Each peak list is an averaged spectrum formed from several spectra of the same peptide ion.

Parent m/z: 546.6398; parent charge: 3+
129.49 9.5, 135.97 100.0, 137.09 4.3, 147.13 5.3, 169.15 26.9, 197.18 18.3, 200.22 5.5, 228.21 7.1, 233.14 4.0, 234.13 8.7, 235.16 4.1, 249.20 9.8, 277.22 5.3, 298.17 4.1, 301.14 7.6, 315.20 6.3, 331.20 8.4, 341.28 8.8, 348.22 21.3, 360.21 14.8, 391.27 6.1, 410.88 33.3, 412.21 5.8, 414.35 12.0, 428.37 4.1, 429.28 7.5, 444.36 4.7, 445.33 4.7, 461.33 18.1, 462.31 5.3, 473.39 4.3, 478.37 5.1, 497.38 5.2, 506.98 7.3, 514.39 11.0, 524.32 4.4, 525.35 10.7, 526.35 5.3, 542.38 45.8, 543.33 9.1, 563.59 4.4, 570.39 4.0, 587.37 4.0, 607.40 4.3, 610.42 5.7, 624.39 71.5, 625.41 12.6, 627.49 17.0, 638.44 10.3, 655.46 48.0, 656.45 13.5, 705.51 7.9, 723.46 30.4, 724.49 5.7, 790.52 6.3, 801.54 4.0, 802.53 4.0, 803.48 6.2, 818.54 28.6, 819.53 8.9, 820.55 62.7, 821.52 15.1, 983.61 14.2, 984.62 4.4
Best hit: KWNIIYPVYLNSK
P(correct): 0.99
Alternative assignments: n/a
Calculated monoisotopic mass: 1636.8977 Da
Share of listed intensity explained: 76%
Bond coverage: 11 of 12
Residues whose order the peaks leave open: K1-W2
Ion assignments:
129.49 9.5 <?>, 135.97 100.0 <immonium Y>, 137.09 4.3 <?>, 147.13 5.3 <y1>, 169.15 26.9 <?>, 197.18 18.3 <?>, 200.22 5.5 <?>, 228.21 7.1 <?>, 233.14 4.0 <?>, 234.13 8.7 <y2>, 235.16 4.1 <?>, 249.20 9.8 <?>, 277.22 5.3 <?>, 298.17 4.1 <b2-NH3>, 301.14 7.6 <?>, 315.20 6.3 <b2>, 331.20 8.4 <y3-NH3>, 341.28 8.8 <?>, 348.22 21.3 <y3>, 360.21 14.8 <?>, 391.27 6.1 <?>, 410.88 33.3 <y7++>, 412.21 5.8 <b3-NH3>, 414.35 12.0 <?>, 428.37 4.1 <?>, 429.28 7.5 <b3>, 444.36 4.7 <y4-NH3>, 445.33 4.7 <?>, 461.33 18.1 <y4>, 462.31 5.3 <y4 isotope>, 473.39 4.3 <?>, 478.37 5.1 <?>, 497.38 5.2 <?>, 506.98 7.3 <?>, 514.39 11.0 <a4>, 524.32 4.4 <b4-H2O>, 525.35 10.7 <b4-NH3>, 526.35 5.3 <?>, 542.38 45.8 <b4>, 543.33 9.1 <b4 isotope>, 563.59 4.4 <?>, 570.39 4.0 <?>, 587.37 4.0 <?>, 607.40 4.3 <y5-NH3>, 610.42 5.7 <?>, 624.39 71.5 <y5>, 625.41 12.6 <y5 isotope>, 627.49 17.0 <a5>, 638.44 10.3 <b5-NH3>, 655.46 48.0 <b5>, 656.45 13.5 <b5 isotope>, 705.51 7.9 <y6-H2O>, 723.46 30.4 <y6>, 724.49 5.7 <y6 isotope>, 790.52 6.3 <?>, 801.54 4.0 <b6-NH3>, 802.53 4.0 <?>, 803.48 6.2 <y7-NH3>, 818.54 28.6 <b6>, 819.53 8.9 <b6 isotope>, 820.55 62.7 <y7>, 821.52 15.1 <y7 isotope>, 983.61 14.2 <y8>, 984.62 4.4 <y8 isotope>

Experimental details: organism=Zea mays. Fragmentation was done with HCD. Fragment masses are of low resolution, good to about 0.5 m/z.